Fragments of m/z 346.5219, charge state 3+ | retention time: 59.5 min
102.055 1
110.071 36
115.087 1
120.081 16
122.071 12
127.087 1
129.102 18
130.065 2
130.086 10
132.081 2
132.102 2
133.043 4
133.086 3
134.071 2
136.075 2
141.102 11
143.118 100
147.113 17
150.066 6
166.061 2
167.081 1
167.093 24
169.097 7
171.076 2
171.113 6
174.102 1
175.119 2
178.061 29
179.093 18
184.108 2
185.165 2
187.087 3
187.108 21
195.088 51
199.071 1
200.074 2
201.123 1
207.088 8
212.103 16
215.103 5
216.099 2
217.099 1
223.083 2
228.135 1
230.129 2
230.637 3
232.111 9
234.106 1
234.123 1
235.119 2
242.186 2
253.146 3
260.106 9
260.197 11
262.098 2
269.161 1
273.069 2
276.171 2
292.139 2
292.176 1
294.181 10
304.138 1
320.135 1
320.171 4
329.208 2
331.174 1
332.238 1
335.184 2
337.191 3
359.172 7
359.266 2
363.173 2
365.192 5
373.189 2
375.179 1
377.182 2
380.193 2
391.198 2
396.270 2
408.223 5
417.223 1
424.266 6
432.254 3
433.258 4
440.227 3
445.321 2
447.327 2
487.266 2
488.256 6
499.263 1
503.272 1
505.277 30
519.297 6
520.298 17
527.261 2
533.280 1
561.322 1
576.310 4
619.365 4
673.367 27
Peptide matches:
- (+57.02)-IGHPAPNFK	favoured
- IGH(+57.02)PAPNFK	outside chance
Source protein: Peroxiredoxin-1 (PRDX1, Q06830) | Residues: 8-16 | Species: Homo sapiens | Neutral mass: 1036.544 Da
Fragment matches (best match): 110.071 Imm-H, 120.081 Imm-F, 129.102 y_1-H2O, 130.086 y_1-NH3, 141.102 internal-PA-CO, 143.118 a_1, 147.113 y_1, 167.093 internal-GH-CO, 169.097 internal-PA, 171.113 b_1, 184.108 internal-PN-CO, 195.088 internal-GH, 212.103 internal-PN, 228.135 b_2, 235.119 internal-HP, 253.146 y_4++, 276.171 y_2-H2O, 292.139 internal-GHP, 294.181 y_2, 337.191 y_6++, 359.172 internal-PNF, 365.192 b_3, 380.193 internal-PAPN, 391.198 y_3-NH3, 408.223 y_3, 487.266 y_4-H2O, 488.256 y_4-NH3, 505.277 y_4, 527.261 internal-PAPNF, 533.280 b_5, 576.310 y_5, 673.367 y_6

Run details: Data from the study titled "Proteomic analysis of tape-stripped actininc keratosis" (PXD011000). Material from Homo sapiens was analysed. Tape-stripped stratum corneum; RapiGest extraction with sonication and heating, TCEP reduction, iodoacetamide alkylation, trypsin digestion, Oasis HLB desalting; label-free LC-MS/MS on Q Exactive. Proteins were proteolysed with trypsin. MS/MS on Q Exactive, fragmentation by HCD.